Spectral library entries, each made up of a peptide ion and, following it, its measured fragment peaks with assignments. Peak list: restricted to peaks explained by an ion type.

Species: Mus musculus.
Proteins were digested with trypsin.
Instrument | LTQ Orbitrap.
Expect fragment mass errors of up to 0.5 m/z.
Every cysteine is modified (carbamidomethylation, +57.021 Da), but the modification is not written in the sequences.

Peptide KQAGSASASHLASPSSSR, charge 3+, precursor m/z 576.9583
	463.45 [0.81] "b(10)++"
	519.79 [0.62] "b(11)++"
	533.21 [0.36] "y(5)"
	534.30 [0.13] "y(5) M+1"
	543.34 [0.08] "b(6)"
	550.48 [0.10] "y(11)++"
	555.47 [0.54] "b(12)++"
	598.81 [0.17] "b(13)++"
	620.32 [0.47] "y(6)"
	621.34 [0.16] "y(6) M+1"
	691.38 [1.00] "y(7)"
	692.36 [0.33] "y(7) M+1"
	701.55 [0.29] "y(15)++"
	737.27 [0.91] "y(16)++"
	788.46 [0.15] "b(9)"
	801.14 [0.98] "y(17)++"
	804.46 [0.38] "y(8)"
	805.58 [0.11] "y(8) M+1"
Reliability: 99%

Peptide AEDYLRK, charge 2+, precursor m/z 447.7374
	173.23 [0.24] "a(2)"
	201.05 [0.26] "b(2)"
	290.32 [0.18] "y(4)++"
	303.22 [0.11] "y(2)"
	316.14 [0.31] "b(3)"
	347.74 [0.88] "y(5)++"
	412.30 [0.34] "y(6)++"
	416.41 [0.23] "y(3)"
	438.78 [1.00] "precursor-H2O++"
	579.43 [0.45] "y(4)"
	580.48 [0.15] "y(4) M+1"
	694.48 [0.99] "y(5)"
	695.48 [0.32] "y(5) M+1"
	748.51 [0.19] "b(6)"
	749.41 [0.09] "b(6) M+1"
Reliability: 99%